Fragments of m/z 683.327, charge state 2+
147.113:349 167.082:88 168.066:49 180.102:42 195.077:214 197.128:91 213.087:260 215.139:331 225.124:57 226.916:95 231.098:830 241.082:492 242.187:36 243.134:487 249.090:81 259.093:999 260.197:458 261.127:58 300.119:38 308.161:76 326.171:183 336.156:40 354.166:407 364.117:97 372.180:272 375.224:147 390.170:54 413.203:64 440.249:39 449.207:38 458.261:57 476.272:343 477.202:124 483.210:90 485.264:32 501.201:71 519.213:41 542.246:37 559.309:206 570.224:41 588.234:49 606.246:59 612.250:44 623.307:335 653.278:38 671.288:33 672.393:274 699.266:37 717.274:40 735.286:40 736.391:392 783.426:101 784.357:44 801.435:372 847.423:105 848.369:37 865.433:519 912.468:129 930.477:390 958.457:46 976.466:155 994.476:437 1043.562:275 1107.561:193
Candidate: EELEELM(+15.99)TDIK - almost certain, 99%
PTMs: oxidation on M7 | Molecular formula: C57H96N12O24S | Share of listed intensity explained: 82% | Bond coverage: 9 of 10 | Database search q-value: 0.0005 | Protein match: Syntaxin (O46345) | Measured neutral mass: 1364.639 Da
Peak assignments: {"147.113": "y1", "215.139": "internal EL-CO", "225.124": "internal EL-H2O", "231.098": "a2", "241.082": "b2-H2O", "242.187": "y2-H2O", "243.134": "internal EL", "249.090": "internal M(+15.99)T", "259.093": "b2", "260.197": "y2", "261.127": "internal LM(+15.99)", "354.166": "b3-H2O", "364.117": "internal M(+15.99)TD", "372.180": "b3", "375.224": "y3", "390.170": "internal ELM(+15.99)", "458.261": "y4-H2O", "476.272": "y4", "477.202": "internal LM(+15.99)TD", "483.210": "b4-H2O", "485.264": "internal LEEL", "519.213": "internal EELM(+15.99)", "559.309": "y5-CH4SO", "612.250": "b5-H2O", "623.307": "y5", "672.393": "y6-CH4SO", "736.391": "y6", "801.435": "y7-CH4SO", "847.423": "y7-H2O", "865.433": "y7", "930.477": "y8-CH4SO", "976.466": "y8-H2O", "994.476": "y8", "1043.562": "y9-CH4SO", "1107.561": "y9"}

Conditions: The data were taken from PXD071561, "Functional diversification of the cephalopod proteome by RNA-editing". The origin of the sample is Doryteuthis pealeii. enzyme=trypsin. Instrument: Orbitrap Exploris 480, HCD.